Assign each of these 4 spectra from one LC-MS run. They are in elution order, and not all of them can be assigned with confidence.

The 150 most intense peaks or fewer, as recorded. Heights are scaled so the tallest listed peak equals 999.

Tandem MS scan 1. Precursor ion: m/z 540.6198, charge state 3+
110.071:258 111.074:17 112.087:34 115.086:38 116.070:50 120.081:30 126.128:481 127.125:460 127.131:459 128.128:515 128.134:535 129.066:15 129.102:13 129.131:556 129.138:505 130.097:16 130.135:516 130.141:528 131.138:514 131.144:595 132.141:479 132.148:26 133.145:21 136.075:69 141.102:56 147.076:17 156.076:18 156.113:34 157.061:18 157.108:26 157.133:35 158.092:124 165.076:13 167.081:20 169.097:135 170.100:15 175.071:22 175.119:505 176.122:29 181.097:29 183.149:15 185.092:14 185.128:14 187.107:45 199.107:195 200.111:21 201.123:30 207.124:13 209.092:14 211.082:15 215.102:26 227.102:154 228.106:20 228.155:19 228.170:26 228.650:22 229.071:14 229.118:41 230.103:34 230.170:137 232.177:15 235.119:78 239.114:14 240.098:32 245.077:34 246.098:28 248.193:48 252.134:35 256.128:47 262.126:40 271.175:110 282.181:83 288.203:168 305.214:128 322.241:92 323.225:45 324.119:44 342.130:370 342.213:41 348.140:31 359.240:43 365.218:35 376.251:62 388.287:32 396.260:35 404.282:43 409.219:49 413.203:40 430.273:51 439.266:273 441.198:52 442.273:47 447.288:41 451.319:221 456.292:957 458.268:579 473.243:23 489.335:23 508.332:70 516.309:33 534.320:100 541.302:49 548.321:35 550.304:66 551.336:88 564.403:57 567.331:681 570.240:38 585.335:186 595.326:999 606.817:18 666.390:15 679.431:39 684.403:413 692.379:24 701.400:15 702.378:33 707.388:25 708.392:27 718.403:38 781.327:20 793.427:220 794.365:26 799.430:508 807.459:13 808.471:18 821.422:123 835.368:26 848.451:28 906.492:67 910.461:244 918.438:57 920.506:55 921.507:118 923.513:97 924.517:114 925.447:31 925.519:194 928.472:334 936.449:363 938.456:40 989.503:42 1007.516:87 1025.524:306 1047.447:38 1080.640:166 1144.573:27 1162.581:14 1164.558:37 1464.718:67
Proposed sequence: [+304.2071]-H[+15.9949]HPEDVEPALR
Reliability: 75%
Fragment matches: 595.326 -> b2, 456.292 -> y4, 567.331 -> a2, 131.144 -> tag reporter, 458.268 -> b1, 129.131 -> tag reporter, 128.134 -> tag reporter, 130.141 -> tag reporter, 130.135 -> tag reporter, 128.128 -> tag reporter, 131.138 -> tag reporter, 799.430 -> y7, 129.138 -> tag reporter, 175.119 -> y1, 126.128 -> tag reporter, 132.141 -> tag reporter, 127.125 -> tag reporter, 127.131 -> tag reporter, 684.403 -> y6, 342.130 -> internal-PED, 936.449 -> b5, 928.472 -> y8, 1025.524 -> y9, 439.266 -> y4-NH3, 110.071 -> imm. H, 910.461 -> y8-H2O, 793.427 -> a4, 199.107 -> internal-PE-CO, 585.335 -> y5, 288.203 -> y2, 227.102 -> internal-PE, 169.097 -> internal-PA, 305.214 -> intact tag, 158.092 -> y1-NH3, 821.422 -> b4, 271.175 -> y2-NH3, 1007.516 -> y9-H2O, 282.181 -> internal-PAL, 235.119 -> internal-HP, 918.438 -> b5-H2O, 141.102 -> internal-PA-CO, 441.198 -> internal-PEDV, 430.273 -> a1, 187.107 -> internal-DV-CO, 324.119 -> internal-PED-H2O, 359.240 -> y3, 342.213 -> y3-NH3, 229.118 -> internal-VE, 570.240 -> internal-PEDVE, 1164.558 -> b7, 157.133 -> internal-AL-CO, 245.077 -> internal-ED, 112.087 -> imm. R-NH3, 201.123 -> internal-VE-CO, 176.122 -> y1 isotope, 1144.573 -> y10-H2O, 132.148 -> tag reporter, 157.108 -> y1-H2O, 215.102 -> internal-DV, 692.379 -> b3, 228.650 -> y4++, 133.145 -> tag reporter, 200.111 -> internal-PE-CO isotope, 228.106 -> internal-PE isotope, 111.074 -> imm. H isotope, 170.100 -> internal-PA isotope, 666.390 -> y6-H2O, 1162.581 -> y10, 185.128 -> internal-AL, 209.092 -> internal-PE-H2O, 207.124 -> internal-HP-CO

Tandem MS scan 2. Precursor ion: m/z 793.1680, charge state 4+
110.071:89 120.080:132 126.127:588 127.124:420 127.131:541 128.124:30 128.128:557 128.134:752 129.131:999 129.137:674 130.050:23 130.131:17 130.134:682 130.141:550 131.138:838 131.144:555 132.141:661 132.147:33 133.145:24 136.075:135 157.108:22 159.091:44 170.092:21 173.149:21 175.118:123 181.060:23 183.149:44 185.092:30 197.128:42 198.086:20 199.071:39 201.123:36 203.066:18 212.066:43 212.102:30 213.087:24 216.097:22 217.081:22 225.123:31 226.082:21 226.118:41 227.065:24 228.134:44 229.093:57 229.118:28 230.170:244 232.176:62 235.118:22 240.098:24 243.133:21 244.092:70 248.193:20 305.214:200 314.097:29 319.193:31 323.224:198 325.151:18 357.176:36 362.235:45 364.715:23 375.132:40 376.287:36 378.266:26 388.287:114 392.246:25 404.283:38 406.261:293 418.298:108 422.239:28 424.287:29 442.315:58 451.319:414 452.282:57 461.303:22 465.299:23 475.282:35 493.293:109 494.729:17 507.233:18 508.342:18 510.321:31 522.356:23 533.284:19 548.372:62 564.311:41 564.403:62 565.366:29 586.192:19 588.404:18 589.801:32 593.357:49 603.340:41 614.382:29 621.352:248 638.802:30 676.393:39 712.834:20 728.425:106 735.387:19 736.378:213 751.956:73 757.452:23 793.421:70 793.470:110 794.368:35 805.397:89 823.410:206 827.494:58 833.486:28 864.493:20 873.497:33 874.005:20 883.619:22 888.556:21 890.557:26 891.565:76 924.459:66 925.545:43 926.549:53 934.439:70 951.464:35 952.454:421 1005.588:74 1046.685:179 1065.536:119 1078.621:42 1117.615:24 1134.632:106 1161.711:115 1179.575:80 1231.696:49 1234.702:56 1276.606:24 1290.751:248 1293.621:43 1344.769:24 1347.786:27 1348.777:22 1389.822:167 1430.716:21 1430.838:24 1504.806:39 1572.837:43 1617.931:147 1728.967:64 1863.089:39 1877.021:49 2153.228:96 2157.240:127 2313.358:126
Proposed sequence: [+304.2071]-TSQN[+0.9840]SELNNMQDLVEDYK[+304.2071]K[+304.2071]
Reliability: 99%
Fragment matches: 129.131 -> tag reporter, 131.138 -> tag reporter, 128.134 -> tag reporter, 130.134 -> tag reporter, 129.137 -> tag reporter, 132.141 -> tag reporter, 126.127 -> tag reporter, 128.128 -> tag reporter, 131.144 -> tag reporter, 130.141 -> tag reporter, 127.131 -> tag reporter, 952.454 -> b6, 127.124 -> tag reporter, 451.319 -> y1, 406.261 -> b1, 621.352 -> b3, 1290.751 -> y5, 736.378 -> b4, 823.410 -> b5, 305.214 -> intact tag, 1046.685 -> y3, 1389.822 -> y6, 1617.931 -> y8, 136.075 -> imm. Y, 1065.536 -> b7, 1161.711 -> y4, 493.293 -> b2, 805.397 -> b5-H2O, 1179.575 -> b8, 751.956 -> y7++, 934.439 -> b6-H2O, 244.092 -> internal-QN[+0.9840], 924.459 -> a6, 1728.967 -> y9-NH3, 442.315 -> y2++, 229.093 -> internal-NN, 593.357 -> a3, 1877.021 -> y10, 228.134 -> internal-LN, 1293.621 -> b9, 603.340 -> b3-H2O, 375.132 -> internal-MQD, 199.071 -> internal-SE-H2O, 201.123 -> internal-DL-CO, 357.176 -> internal-ELN, 475.282 -> b2-H2O, 132.147 -> tag reporter, 873.497 -> y9++, 225.123 -> internal-EL-H2O, 128.124 -> tag reporter, 229.118 -> internal-DL, 378.266 -> a1, 1276.606 -> b9-NH3, 133.145 -> tag reporter, 465.299 -> a2, 883.619 -> y2, 216.097 -> internal-SQ, 217.081 -> internal-SE, 243.133 -> internal-EL, 198.086 -> internal-SQ-H2O, 864.493 -> y9-H2O++, 874.005 -> y9++ isotope, 203.066 -> internal-N[+0.9840]S, 130.131 -> tag reporter

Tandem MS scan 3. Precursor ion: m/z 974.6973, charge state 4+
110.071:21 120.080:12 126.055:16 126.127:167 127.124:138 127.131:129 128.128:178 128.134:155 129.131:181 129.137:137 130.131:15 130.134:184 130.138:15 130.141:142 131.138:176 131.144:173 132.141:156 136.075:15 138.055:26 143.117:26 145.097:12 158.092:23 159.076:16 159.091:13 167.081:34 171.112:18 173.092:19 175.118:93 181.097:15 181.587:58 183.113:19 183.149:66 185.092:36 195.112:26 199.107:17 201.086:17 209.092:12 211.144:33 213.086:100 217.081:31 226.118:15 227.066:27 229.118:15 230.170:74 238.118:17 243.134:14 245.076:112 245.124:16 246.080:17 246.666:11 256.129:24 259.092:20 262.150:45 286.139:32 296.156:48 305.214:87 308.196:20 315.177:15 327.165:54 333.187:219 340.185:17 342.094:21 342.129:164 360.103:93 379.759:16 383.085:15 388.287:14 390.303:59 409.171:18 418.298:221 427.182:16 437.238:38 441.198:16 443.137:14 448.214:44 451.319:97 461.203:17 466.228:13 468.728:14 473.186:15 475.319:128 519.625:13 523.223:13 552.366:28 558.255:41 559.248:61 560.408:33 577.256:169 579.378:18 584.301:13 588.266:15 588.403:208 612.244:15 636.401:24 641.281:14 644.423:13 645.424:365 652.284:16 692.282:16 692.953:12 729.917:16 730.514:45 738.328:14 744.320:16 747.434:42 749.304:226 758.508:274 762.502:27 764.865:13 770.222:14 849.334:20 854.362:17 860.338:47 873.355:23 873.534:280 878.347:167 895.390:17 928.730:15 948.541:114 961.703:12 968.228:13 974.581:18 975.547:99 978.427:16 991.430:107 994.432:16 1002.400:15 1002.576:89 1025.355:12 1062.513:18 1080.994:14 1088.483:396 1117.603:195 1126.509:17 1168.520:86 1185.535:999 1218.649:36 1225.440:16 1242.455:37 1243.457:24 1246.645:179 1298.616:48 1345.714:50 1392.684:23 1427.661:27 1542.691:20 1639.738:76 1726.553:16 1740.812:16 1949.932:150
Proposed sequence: [+304.2071]-LGLGIDEDDPTVDDTSAAVTEEM[+15.9949]PPLEGDDDTSR
Reliability: 75%
Fragment matches: 645.424 -> b4, 873.534 -> b6, 758.508 -> b5, 418.298 -> b1, 588.403 -> b3, 1117.603 -> b8, 130.134 -> tag reporter, 129.131 -> tag reporter, 128.128 -> tag reporter, 131.138 -> tag reporter, 131.144 -> tag reporter, 126.127 -> tag reporter, 132.141 -> tag reporter, 128.134 -> tag reporter, 130.141 -> tag reporter, 127.124 -> tag reporter, 129.137 -> tag reporter, 127.131 -> tag reporter, 475.319 -> b2, 175.118 -> y1, 360.103 -> internal-DED, 1002.576 -> b7, 305.214 -> intact tag, 390.303 -> a1, 262.150 -> y2, 730.514 -> a5, 437.238 -> internal-PPLE, 560.408 -> a3, 286.139 -> internal-GID, 158.092 -> y1-NH3, 342.094 -> internal-DED-H2O, 308.196 -> internal-PPL, 974.581 -> a7, 461.203 -> y4-NH3, 340.185 -> internal-PLE, 245.124 -> y2-NH3, 130.138 -> tag reporter, 473.186 -> internal-IDED, 130.131 -> tag reporter

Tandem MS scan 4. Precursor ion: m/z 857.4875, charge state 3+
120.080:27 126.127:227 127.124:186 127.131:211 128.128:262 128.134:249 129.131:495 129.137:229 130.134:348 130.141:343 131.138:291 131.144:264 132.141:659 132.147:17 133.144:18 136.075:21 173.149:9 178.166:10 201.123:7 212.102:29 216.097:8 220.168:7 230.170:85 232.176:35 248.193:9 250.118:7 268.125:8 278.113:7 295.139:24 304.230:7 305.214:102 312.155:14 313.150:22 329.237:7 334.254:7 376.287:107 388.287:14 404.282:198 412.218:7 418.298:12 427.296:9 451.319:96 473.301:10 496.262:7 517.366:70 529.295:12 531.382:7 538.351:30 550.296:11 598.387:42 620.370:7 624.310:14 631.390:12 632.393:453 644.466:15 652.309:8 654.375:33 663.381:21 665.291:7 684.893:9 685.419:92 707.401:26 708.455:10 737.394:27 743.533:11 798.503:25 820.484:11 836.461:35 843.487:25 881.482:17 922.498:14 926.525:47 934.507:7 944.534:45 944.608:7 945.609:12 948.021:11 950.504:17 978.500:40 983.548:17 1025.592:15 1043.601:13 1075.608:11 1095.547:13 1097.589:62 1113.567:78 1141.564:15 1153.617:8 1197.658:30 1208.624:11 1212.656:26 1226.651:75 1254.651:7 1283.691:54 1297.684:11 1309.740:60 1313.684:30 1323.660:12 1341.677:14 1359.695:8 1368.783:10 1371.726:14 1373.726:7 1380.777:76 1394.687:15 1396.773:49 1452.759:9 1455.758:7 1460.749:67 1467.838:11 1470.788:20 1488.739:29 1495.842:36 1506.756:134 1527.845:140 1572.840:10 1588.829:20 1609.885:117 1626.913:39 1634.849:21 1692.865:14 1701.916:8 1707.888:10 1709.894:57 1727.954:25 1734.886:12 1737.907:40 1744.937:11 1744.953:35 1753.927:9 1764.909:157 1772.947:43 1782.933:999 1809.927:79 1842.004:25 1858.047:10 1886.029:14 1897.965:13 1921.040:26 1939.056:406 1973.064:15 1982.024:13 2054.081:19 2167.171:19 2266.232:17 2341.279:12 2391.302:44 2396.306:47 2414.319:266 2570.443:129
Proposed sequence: not identified

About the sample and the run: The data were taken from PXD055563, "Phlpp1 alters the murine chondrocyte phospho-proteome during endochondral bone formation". Organism of origin: Mus musculus. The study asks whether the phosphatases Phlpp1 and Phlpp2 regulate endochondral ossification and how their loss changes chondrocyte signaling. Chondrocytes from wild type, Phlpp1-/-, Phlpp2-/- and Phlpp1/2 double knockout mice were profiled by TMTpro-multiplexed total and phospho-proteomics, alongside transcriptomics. The sample: material: chondrocytes; extract: total protein (unenriched); fraction: 09. Peptides were produced with trypsin as the protease. The spectra were recorded on Orbitrap Fusion Lumos.